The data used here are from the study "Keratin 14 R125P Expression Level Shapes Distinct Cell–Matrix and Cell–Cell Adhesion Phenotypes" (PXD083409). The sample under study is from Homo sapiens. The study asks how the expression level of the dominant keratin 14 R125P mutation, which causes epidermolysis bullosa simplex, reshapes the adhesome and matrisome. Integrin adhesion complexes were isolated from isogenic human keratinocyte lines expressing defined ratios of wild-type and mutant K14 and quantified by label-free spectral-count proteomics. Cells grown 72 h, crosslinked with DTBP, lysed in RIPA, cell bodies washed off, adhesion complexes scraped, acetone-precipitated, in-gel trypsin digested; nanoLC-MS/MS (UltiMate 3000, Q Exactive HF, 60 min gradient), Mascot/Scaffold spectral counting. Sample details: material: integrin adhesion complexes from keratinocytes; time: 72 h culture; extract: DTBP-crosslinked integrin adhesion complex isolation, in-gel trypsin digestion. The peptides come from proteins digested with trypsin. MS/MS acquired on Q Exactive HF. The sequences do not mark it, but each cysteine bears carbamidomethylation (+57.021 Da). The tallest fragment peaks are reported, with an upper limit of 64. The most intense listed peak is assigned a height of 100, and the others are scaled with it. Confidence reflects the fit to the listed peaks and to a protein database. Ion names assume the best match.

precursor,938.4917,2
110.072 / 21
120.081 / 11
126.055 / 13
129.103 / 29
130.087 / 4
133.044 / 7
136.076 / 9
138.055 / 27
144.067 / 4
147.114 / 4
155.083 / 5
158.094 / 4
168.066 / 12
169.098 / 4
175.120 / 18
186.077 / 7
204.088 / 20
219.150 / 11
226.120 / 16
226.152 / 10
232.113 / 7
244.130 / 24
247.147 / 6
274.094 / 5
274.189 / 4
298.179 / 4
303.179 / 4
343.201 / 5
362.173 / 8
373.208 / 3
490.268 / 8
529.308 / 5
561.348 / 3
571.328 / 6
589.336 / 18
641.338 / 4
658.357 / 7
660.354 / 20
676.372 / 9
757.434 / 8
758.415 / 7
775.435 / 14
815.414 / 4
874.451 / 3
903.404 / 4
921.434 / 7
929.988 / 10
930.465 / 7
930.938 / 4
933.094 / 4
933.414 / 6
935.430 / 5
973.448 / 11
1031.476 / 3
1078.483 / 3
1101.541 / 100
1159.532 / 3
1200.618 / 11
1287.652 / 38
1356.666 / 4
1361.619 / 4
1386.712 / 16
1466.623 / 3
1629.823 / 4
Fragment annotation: 147.114 is y_1, 373.208 is y_3, 529.308 is y_4, 660.354 is y_5, 1101.541 is y_9, 1200.618 is y_10, 1287.652 is y_11, 1386.712 is y_12, 1629.823 is y_14, 815.414 is y_14²⁺, 247.147 is b_2, 362.173 is b_3, 490.268 is b_4, 589.336 is b_5, 676.372 is b_6, 775.435 is b_7, 129.103 is y_1-H2O, 130.087 is y_1-NH3, 571.328 is b_5-H2O, 658.357 is b_6-H2O, 757.434 is b_7-H2O, 758.415 is b_7-NH3, 219.150 is a_2, 929.988 is precursor-NH3²⁺, 226.120 is int. PQ, 244.130 is int. DK, 343.201 is int. VDK, 120.081 is imm F
Matches:
1. FVDKVSVPQTDMRPEK: high
Elemental formula: C82H134N22O26S; Mass error: +6.8 ppm; Explained intensity: 61%; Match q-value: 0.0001; Source protein: Integrin beta-4 (ITGB4, P16144); Protein positions: 174-189; Order not shown by the fragments: F1-V2, P8-D11, P14-E15